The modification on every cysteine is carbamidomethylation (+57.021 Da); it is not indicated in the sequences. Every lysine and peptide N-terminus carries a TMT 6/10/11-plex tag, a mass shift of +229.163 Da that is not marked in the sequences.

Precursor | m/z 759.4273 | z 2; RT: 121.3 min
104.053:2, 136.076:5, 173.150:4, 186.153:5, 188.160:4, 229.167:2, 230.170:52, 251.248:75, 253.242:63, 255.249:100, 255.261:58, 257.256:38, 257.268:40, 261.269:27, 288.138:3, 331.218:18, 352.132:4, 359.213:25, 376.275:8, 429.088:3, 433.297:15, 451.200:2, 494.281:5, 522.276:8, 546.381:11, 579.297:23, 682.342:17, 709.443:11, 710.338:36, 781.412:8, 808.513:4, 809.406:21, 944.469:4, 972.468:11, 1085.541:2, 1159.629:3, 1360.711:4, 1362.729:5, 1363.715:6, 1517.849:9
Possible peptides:
1) EYGMVYLGK (confidence 0.99)
Mods: only the fixed ones
Chemical formula: C65[13C]8H114N12[15N]2O18S
Monoisotopic mass: 1516.8365 Da
Mass error: +2.3 ppm
Matched intensity: 41%
Precursor neutral mass: 1516.840 Da
Stretches of unproven order: none
Fragment matches:
104.053:2 [immonium M], 136.076:5 [immonium Y], 173.150:4 [unknown], 186.153:5 [unknown], 188.160:4 [unknown], 229.167:2 [unknown], 230.170:52 [whole tag], 251.248:75 [unknown], 253.242:63 [unknown], 255.249:100 [unknown], 255.261:58 [unknown], 257.256:38 [unknown], 257.268:40 [unknown], 261.269:27 [unknown], 288.138:3 [int. GMV], 331.218:18 [a1], 352.132:4 [int. YGM], 359.213:25 [b1], 376.275:8 [y1], 429.088:3 [unknown], 433.297:15 [y2], 451.200:2 [int. YGMV], 494.281:5 [a2], 522.276:8 [b2], 546.381:11 [y3], 579.297:23 [b3], 682.342:17 [a4], 709.443:11 [y4], 710.338:36 [b4], 781.412:8 [a5], 808.513:4 [y5], 809.406:21 [b5], 944.469:4 [a6], 972.468:11 [b6], 1085.541:2 [unknown], 1159.629:3 [y8], 1360.711:4 [unknown], 1362.729:5 [unknown], 1363.715:6 [unknown], 1517.849:9 [precursor]

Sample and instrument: Sampled organism(s): Cyprinodon variegatus. Recorded for this sample: run type: fraction series; material: liver; sex: male; TMT mix: 5 ethinyl estradiol 100 ng/L pools and 5 solvent control (DMSO) pools; time: 7 days exposure. For digestion, trypsin was used. The mass spectrometer was LTQ Orbitrap Elite.